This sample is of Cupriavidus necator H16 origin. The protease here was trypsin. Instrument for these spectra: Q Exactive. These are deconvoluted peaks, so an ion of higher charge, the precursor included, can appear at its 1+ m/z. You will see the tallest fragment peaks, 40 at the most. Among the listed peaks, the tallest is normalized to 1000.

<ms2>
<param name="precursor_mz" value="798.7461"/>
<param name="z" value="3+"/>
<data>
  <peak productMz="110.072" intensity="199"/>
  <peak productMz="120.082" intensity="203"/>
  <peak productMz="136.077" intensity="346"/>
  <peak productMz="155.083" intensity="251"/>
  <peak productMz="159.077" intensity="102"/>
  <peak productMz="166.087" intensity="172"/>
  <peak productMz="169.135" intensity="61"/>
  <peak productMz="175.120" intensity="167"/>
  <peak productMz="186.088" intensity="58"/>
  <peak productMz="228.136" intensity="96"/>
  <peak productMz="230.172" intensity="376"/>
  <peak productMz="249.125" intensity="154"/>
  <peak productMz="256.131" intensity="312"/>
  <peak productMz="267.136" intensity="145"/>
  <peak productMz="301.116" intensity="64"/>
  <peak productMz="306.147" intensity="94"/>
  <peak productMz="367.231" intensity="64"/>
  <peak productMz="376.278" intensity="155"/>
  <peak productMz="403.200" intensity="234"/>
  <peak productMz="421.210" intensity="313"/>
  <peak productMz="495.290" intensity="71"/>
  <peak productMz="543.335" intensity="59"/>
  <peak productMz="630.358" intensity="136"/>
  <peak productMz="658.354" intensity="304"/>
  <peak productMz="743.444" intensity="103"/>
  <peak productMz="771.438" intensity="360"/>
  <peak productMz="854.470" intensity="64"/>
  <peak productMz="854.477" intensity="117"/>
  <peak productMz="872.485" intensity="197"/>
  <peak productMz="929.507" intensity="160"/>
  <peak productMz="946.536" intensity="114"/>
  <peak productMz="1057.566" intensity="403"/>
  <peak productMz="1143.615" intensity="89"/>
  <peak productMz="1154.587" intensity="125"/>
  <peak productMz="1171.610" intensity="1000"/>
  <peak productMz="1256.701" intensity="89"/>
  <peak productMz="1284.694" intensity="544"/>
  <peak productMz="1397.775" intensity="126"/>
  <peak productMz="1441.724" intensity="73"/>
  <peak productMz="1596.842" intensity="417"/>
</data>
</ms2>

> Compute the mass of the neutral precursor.
2393.216 Da. Working: subtract the proton mass 1.00728 from the m/z, then multiply by 3.

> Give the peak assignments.
immonium H at 110.072, immonium F at 120.082, immonium Y at 136.077, int PG at 155.083, int TG at 159.077, y1 at 166.087, int GQ at 186.088, int NI at 228.136, whole tag at 230.172, y2-H2O at 249.125, int PGT at 256.131, y2 at 267.136, int DGGA at 301.116, y3-H2O at 306.147, b1 at 367.231, y4-H2O at 403.200, y4 at 421.210, b3 at 495.290, a4 at 630.358, b4 at 658.354, a5 at 743.444, b5 at 771.438, b6-H2O at 854.470, b6 at 872.485, b7 at 929.507, b8 at 1057.566, a9 at 1143.615, b9-NH3 at 1154.587, b9 at 1171.610, a10 at 1256.701, b10 at 1284.694, b11 at 1397.775

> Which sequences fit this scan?
1. (+229.16)-HAGYITGQNILLDGGAYPGTF | 99%